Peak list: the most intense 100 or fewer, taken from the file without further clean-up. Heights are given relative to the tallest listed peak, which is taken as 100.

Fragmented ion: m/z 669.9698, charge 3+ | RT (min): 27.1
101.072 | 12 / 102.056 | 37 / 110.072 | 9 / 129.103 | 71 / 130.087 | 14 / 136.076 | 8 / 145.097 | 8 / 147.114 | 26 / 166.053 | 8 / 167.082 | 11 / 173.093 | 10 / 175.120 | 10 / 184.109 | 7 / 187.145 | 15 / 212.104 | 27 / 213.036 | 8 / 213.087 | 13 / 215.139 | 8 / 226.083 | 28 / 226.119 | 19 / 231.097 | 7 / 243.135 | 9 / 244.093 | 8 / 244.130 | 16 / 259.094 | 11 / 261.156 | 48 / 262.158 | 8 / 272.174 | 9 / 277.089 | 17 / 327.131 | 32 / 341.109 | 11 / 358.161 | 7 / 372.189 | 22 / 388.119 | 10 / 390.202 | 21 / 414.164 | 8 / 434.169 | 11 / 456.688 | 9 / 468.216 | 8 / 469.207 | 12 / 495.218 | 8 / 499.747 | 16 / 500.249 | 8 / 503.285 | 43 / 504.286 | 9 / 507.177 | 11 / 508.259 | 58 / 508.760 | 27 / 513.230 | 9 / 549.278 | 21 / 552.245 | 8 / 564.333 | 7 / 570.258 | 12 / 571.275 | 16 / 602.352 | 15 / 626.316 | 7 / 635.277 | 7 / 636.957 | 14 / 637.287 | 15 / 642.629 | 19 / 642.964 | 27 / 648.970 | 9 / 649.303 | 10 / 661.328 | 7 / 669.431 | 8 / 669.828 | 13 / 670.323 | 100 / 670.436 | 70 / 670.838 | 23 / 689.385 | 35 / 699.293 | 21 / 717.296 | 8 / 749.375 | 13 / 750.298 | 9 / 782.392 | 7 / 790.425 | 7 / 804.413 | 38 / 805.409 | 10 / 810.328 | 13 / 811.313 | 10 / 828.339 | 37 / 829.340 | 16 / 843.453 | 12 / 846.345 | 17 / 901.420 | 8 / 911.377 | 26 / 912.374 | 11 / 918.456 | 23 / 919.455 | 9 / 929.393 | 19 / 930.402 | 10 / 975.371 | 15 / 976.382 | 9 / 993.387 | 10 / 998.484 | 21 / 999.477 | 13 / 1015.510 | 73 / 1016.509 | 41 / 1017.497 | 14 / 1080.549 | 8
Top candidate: ENDKTEEM[+15.9949]PNDSVLENK, probability 99%
Modified residues: oxidation on M8 | Molecular formula: C80H130N22O36S | Theoretical neutral mass: 2006.8739 Da | Mass error: +6.8 ppm | Bond coverage: 11 of 16 | Source protein: Nuclear autoantigenic sperm protein (NASP, P49321) | Taxon: Homo sapiens | Neutral mass: 2006.888 Da | Stretches of unproven order: E1-N2, D3-E7
Labelled peaks: 147.114 y1, 261.156 y2, 390.202 y3, 503.285 y4, 602.352 y5, 689.385 y6, 804.413 y7, 918.456 y8, 1015.510 y9, 508.259 y9++, 244.093 b2, 846.345 b7, 993.387 b8, 129.103 y1-H2O, 130.087 y1-NH3, 244.130 y2-NH3, 372.189 y3-H2O, 998.484 y9-NH3, 499.747 y9-NH3++, 226.083 b2-H2O, 341.109 b3-H2O, 469.207 b4-H2O, 570.258 b5-H2O, 699.293 b6-H2O, 828.339 b7-H2O, 929.393 b8-CH4SO, 975.371 b8-H2O, 102.056 a1, 184.109 internal PN-CO, 212.104 internal PN, 213.087 internal TE-H2O, 215.139 internal LE-CO, 231.097 internal TE, 243.135 internal LE, 259.094 internal EE, 277.089 internal EM[+15.9949], 327.131 internal PND, 414.164 internal PNDS, 507.177 internal TEEM[+15.9949], 513.230 internal PNDSV, 626.316 internal PNDSVL, 262.158 y2 13C, 500.249 y9-NH3++ 13C, 504.286 y4 13C, 508.760 y9++ 13C, 805.409 y7 13C, 829.340 b7-H2O 13C, 919.455 y8 13C, 930.402 b8-CH4SO 13C, 976.382 b8-H2O 13C, 1016.509 y9 13C

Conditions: The origin of the sample is Homo sapiens. The sample was digested using trypsin. Note that the data were acquired on Q Exactive HF with HCD fragmentation.